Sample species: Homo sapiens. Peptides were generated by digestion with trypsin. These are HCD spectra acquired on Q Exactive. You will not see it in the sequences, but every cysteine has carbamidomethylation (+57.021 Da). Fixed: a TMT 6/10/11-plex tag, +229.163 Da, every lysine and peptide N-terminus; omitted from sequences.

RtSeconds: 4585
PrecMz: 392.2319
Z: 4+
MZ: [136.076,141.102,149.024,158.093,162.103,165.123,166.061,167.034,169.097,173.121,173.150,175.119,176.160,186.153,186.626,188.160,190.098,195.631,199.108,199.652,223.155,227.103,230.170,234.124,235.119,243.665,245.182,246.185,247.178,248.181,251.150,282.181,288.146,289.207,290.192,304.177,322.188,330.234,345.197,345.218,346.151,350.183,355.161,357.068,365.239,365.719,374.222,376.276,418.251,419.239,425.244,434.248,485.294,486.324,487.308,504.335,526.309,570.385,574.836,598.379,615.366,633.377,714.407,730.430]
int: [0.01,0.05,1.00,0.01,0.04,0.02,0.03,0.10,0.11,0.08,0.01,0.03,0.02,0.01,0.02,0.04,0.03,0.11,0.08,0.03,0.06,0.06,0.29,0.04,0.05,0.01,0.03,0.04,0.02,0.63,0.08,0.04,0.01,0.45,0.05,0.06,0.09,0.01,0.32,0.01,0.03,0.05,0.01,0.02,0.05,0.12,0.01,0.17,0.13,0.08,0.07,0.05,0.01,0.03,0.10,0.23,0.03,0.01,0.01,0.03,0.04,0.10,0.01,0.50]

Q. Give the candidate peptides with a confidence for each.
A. TSPALHPEQK
Chance of being right: 99%

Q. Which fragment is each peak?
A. 230.170 (cleaved tag) | 282.181 (int. PAL) | 322.188 (int. ALH) | 355.161 (int. PEQ) | 365.719 (y4(2+)) | 376.276 (y1) | 418.251 (b2) | 419.239 (int. PALH) | 425.244 (y5-H2O(2+)) | 434.248 (y5(2+)) | 486.324 (y2-H2O) | 487.308 (a3) | 504.335 (y2) | 526.309 (y7(2+)) | 574.836 (y8(2+)) | 615.366 (y3-H2O) | 633.377 (y3) | 730.430 (y4)

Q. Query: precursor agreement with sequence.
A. Computed m/z 392.2317, giving +0.4 ppm error.

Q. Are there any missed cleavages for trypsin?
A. None.

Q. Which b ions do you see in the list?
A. b2.

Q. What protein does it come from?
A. Activating signal cointegrator 1 complex subunit 2 (ASCC2, Q9H1I8), residues 23 to 32.